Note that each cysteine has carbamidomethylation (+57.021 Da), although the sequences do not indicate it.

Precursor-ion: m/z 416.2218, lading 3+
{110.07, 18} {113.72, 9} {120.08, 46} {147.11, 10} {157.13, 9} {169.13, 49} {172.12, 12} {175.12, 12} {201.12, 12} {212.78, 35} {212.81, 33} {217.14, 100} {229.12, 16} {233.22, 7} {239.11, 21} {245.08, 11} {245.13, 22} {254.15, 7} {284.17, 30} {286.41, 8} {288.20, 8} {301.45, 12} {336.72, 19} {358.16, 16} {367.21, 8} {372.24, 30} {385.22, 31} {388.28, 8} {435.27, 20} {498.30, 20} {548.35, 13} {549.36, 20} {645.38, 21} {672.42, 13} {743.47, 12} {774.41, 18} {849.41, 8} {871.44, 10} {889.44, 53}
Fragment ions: 147.11 (y1 +K), 284.17 (y2 +H), 385.22 (y3 +T), 498.30 (y4 +I), 645.38 (y5 +F), 774.41 (y6 +E), 889.44 (y7 +D), 245.13 (b2 +IM), 367.21 (y3-H2O), 871.44 (y7-H2O), 217.14 (a2), 201.12 (internal LD-CO), 229.12 (internal LD), 239.11 (internal TH), 245.08 (internal DE), 358.16 (internal LDE), 110.07 (Imm-H), 120.08 (Imm-F)
Match: IMLDEFITHK, very strong, 99%
Modified residues: none; Monoisotopic mass: 1245.6427 Da; Mass error: +0.7 ppm; Matched intensity: 57%; Bonds covered: 8 of 9; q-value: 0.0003; Protein: Alcohol dehydrogenase 8a (adh8a, Q6P0S5); Stretches of unproven order: I1-M2

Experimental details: The material is from Danio rerio. Experimental condition: material: gastrointestinal tract. The proteins underwent trypsin digestion. Acquired on Q Exactive HF with HCD.